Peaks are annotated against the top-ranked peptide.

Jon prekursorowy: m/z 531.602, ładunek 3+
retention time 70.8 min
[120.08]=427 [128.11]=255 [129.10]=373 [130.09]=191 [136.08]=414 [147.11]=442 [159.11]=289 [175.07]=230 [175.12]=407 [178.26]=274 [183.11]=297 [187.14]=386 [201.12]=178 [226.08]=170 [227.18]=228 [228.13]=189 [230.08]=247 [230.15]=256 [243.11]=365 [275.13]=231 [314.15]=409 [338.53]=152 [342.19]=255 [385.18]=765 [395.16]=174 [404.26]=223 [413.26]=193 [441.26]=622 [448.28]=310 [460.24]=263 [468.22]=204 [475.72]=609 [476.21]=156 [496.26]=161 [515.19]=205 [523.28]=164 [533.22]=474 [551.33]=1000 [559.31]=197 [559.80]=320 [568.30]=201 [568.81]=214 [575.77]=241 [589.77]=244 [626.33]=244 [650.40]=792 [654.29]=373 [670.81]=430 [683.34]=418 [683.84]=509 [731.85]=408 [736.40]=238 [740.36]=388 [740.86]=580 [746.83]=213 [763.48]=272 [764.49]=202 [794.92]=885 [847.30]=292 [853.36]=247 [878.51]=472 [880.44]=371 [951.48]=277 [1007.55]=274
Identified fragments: y1 +R at 175.12 | y3 +TK at 404.26 | y4 +F at 551.33 | y5 +V at 650.40 | y6 +I at 763.48 | y7 +D at 878.51 | y8 +E at 1007.55 | y9++ +Q at 568.30 | y11++ +DD at 683.34 | y12++ +N at 740.36 | b2 +LN at 228.13 | y9-H2O++ at 559.31 | y9-NH3++ at 559.80 | y12-NH3++ at 731.85 | Imm-F at 120.08 | y11++ M+1 at 683.84 | y12++ M+1 at 740.86
Proposed peptide: LNDDQEDIVFTKR
Estimated probability: 99%
PTMs: none; Formula: C68H109N19O25; Calculated mass: 1591.7842 Da; Intensity explained: 33%; Backbone bonds with an ion: 10 of 12; Order not fixed by the main ion series: T11-K12

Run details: Experimental condition: organism: Saccharomyces cerevisiae. Enzyme used for proteolysis: trypsin. Fragmentation was done with HCD.